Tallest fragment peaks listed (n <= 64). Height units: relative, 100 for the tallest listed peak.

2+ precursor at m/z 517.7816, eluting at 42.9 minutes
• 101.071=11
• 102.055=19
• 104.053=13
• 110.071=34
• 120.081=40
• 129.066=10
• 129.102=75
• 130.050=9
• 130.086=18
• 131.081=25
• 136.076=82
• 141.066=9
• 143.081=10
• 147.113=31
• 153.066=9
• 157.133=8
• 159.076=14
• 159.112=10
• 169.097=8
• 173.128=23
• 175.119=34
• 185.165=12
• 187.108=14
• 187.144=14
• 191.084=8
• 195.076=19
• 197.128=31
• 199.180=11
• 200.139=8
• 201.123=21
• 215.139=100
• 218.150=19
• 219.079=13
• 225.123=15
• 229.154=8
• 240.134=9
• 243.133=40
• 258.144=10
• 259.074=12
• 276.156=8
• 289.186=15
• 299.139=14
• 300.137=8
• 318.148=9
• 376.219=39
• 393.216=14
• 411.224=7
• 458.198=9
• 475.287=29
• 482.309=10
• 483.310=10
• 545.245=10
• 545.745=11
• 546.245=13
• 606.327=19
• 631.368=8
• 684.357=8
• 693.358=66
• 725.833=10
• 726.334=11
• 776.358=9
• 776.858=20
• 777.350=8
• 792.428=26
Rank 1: ELVSMVSAAK
How sure: 0.99
Formula: C44H79N11O15S
Monoisotopic mass: 1033.5478 Da
Mass error: +0.8 ppm
Bonds covered: 8 of 9
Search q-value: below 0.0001
Species: Drosophila melanogaster
Neutral mass: 1033.549 Da
Order not fixed by the main ion series: E1-L2
Fragment ions:
• 101.071=11 [unknown]
• 102.055=19 [a1]
• 104.053=13 [immonium M]
• 110.071=34 [unknown]
• 120.081=40 [unknown]
• 129.066=10 [unknown]
• 129.102=75 [y1-H2O]
• 130.050=9 [unknown]
• 130.086=18 [y1-NH3]
• 131.081=25 [unknown]
• 136.076=82 [unknown]
• 141.066=9 [unknown]
• 143.081=10 [unknown]
• 147.113=31 [y1]
• 153.066=9 [unknown]
• 157.133=8 [unknown]
• 159.076=14 [unknown]
• 159.112=10 [unknown]
• 169.097=8 [unknown]
• 173.128=23 [unknown]
• 175.119=34 [unknown]
• 185.165=12 [unknown]
• 187.108=14 [unknown]
• 187.144=14 [unknown]
• 191.084=8 [unknown]
• 195.076=19 [unknown]
• 197.128=31 [unknown]
• 199.180=11 [unknown]
• 200.139=8 [y2-H2O]
• 201.123=21 [y2-NH3]
• 215.139=100 [a2]
• 218.150=19 [y2]
• 219.079=13 [unknown]
• 225.123=15 [b2-H2O]
• 229.154=8 [unknown]
• 240.134=9 [int(VSA-H2O)]
• 243.133=40 [b2]
• 258.144=10 [int(VSA)]
• 259.074=12 [unknown]
• 276.156=8 [unknown]
• 289.186=15 [y3]
• 299.139=14 [unknown]
• 300.137=8 [int(VSM-H2O)]
• 318.148=9 [int(VSM)]
• 376.219=39 [y4]
• 393.216=14 [unknown]
• 411.224=7 [b4-H2O]
• 458.198=9 [unknown]
• 475.287=29 [y5]
• 482.309=10 [unknown]
• 483.310=10 [unknown]
• 545.245=10 [unknown]
• 545.745=11 [unknown]
• 546.245=13 [unknown]
• 606.327=19 [y6]
• 631.368=8 [unknown]
• 684.357=8 [unknown]
• 693.358=66 [y7]
• 725.833=10 [unknown]
• 726.334=11 [unknown]
• 776.358=9 [unknown]
• 776.858=20 [unknown]
• 777.350=8 [unknown]
• 792.428=26 [y8]

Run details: Taxonomy: Drosophila melanogaster. For digestion, trypsin was used. Setup: Q Exactive, HCD.